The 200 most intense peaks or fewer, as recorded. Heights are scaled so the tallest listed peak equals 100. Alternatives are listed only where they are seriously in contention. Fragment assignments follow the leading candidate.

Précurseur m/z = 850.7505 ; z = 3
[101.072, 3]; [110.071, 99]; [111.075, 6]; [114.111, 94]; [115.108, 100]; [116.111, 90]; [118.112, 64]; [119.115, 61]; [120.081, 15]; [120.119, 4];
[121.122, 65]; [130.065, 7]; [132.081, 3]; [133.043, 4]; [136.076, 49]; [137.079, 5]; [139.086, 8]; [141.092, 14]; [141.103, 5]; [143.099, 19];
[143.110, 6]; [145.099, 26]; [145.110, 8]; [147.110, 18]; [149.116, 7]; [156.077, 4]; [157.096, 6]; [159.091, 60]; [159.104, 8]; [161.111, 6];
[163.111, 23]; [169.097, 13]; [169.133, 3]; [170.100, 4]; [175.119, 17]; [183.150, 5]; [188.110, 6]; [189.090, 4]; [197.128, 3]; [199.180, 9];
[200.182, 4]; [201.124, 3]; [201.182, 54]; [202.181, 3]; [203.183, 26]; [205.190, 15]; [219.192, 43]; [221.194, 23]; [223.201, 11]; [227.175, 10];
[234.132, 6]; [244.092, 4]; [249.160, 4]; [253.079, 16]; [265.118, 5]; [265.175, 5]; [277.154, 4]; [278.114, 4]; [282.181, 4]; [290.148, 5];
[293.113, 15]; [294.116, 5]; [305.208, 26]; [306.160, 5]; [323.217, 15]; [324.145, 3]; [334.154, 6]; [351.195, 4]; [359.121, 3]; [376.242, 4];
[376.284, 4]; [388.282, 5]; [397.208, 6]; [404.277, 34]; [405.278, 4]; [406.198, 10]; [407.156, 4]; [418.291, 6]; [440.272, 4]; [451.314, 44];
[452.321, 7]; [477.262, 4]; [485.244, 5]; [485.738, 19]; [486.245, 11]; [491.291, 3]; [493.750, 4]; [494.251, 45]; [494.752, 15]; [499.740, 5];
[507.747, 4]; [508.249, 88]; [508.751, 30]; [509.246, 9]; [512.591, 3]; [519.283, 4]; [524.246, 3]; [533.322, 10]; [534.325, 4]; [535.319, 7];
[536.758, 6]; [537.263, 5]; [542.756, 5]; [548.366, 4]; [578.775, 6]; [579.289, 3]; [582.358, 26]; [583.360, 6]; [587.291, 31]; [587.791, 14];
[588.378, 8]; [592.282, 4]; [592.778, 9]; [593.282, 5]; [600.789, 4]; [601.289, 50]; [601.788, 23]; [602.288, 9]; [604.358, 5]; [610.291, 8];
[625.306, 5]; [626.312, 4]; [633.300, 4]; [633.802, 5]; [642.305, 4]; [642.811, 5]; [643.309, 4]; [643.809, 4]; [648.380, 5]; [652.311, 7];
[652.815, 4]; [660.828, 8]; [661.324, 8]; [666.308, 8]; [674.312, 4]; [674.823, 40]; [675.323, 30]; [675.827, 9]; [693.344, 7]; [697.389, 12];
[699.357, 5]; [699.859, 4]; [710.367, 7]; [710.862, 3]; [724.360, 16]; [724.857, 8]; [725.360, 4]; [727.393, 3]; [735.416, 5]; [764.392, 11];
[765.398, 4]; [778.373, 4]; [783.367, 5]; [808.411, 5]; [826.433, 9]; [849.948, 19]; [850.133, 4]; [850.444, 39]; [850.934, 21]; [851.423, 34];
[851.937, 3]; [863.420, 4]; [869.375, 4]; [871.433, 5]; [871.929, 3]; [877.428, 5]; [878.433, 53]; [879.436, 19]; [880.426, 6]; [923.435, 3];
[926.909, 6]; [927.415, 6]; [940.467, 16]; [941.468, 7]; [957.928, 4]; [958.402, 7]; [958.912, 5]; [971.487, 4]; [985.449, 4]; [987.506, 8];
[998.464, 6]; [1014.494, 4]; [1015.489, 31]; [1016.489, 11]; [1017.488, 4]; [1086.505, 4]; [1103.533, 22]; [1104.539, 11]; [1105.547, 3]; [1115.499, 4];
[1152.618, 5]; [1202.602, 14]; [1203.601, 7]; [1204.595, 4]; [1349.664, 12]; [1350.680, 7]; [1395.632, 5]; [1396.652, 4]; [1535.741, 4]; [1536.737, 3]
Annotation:
451.314: y1
582.358: y2
697.389: y3
826.433: y4
940.467: y5
1103.533: y6
1202.602: y7
1349.664: y8
1535.741: y9
404.277: b1
533.322: b2
693.344: b3
764.392: b4
878.433: b5
1015.489: b6
508.249: b6++
601.289: b7++
674.823: b8++
724.360: b9++
808.411: y4-H2O
923.435: y5-NH3
1086.505: y6-NH3
998.464: b6-NH3
499.740: b6-NH3++
592.282: b7-H2O++
592.778: b7-NH3++
666.308: b8-NH3++
376.284: a1
850.444: a5
244.092: int(NE)
278.114: int(YN)
306.160: int(WF-CO)
324.145: int(HW)
334.154: int(WF)
359.121: int(NED)
407.156: int(YNE)
524.246: int(FVYN)
110.071: imm H
133.043: imm C(cam)
136.076: imm Y
159.091: imm W
114.111: reporter
115.108: reporter
116.111: reporter
118.112: reporter
119.115: reporter
120.119: reporter
121.122: reporter
111.075: imm H M+1
137.079: imm Y M+1
405.278: b1 M+1
452.321: y1 M+1
508.751: b6++ M+1
534.325: b2 M+1
583.360: y2 M+1
593.282: b7-NH3++ M+1
601.788: b7++ M+1
602.288: b7++ M+2
675.323: b8++ M+1
675.827: b8++ M+2
724.857: b9++ M+1
725.360: b9++ M+2
765.398: b4 M+1
879.436: b5 M+1
941.468: y5 M+1
1016.489: b6 M+1
1017.488: b6 M+2
1104.539: y6 M+1
1105.547: y6 M+2
1203.601: y7 M+1
1204.595: y7 M+2
1536.737: y9 M+1
Best candidate: (itraq8)-VEC(cam)ANHWFVYNEDMK(itraq8) (confidence 99%)
PTMs: an iTRAQ 8-plex tag on the N-terminus, carbamidomethylation on C3 and an iTRAQ 8-plex tag on K15; Calculated mass: 2549.2293 Da; Intensity explained: 58%; Bonds covered: 14 of 14; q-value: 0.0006; From protein: Proteasome subunit alpha type (C7M84_009489, A0A3R7PNG1); Observed mass: 2549.230 Da; Order not fixed by the main ion series: none

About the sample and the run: Species sampled: Penaeus vannamei. Experimental condition: material: hepatopancreas; treatment: white spot syndrome virus infection; time: 12 h post infection. Enzyme used for proteolysis: trypsin. Which instrument? Q Exactive HF.